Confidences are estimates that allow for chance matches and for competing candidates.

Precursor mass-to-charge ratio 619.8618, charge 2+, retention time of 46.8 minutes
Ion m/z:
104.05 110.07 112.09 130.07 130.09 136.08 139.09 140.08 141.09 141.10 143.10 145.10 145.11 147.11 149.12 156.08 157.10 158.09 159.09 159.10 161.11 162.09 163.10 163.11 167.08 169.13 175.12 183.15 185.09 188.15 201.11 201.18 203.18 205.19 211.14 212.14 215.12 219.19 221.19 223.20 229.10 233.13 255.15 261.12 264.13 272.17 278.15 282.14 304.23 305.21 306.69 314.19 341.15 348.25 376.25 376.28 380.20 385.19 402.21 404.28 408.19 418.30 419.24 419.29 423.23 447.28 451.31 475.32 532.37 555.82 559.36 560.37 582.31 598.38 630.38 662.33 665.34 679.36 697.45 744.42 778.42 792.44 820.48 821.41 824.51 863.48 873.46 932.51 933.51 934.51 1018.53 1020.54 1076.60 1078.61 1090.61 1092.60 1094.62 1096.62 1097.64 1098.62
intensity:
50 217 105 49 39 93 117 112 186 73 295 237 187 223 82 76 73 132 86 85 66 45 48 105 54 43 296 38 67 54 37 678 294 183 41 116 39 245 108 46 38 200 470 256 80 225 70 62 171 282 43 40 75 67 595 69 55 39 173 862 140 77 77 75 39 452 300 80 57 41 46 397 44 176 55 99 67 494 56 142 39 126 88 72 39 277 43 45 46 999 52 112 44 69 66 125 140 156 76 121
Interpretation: [+304.2054]-AALPYFPR (confidence 99%)
Calculated mass: 1237.7126 Da | Error: -2.9 ppm | Bond coverage: 7 of 7 | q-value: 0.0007 | Precursor neutral mass: 1237.709 Da | Order taken from the database: none
Labelled peaks:
- R-NH3 immonium, 112.09
- Y immonium, 136.08
- y1-NH3, 158.09
- y1, 175.12
- y2-NH3, 255.15
- y2, 272.17
- a1, 348.25
- b1, 376.25
- y3-NH3, 402.21
- PYF internal, 408.19
- y3, 419.24
- a2, 419.29
- b2, 447.28
- a3, 532.37
- b3, 560.37
- y4, 582.31
- y5-NH3, 662.33
- y5, 679.36
- y6, 792.44
- b5, 820.48
- y7, 863.48

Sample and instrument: The biological material was derived from Homo sapiens. Experimental condition: material: uterosacral ligament connective tissue. Proteolysis: trypsin. MS instrument: Q Exactive.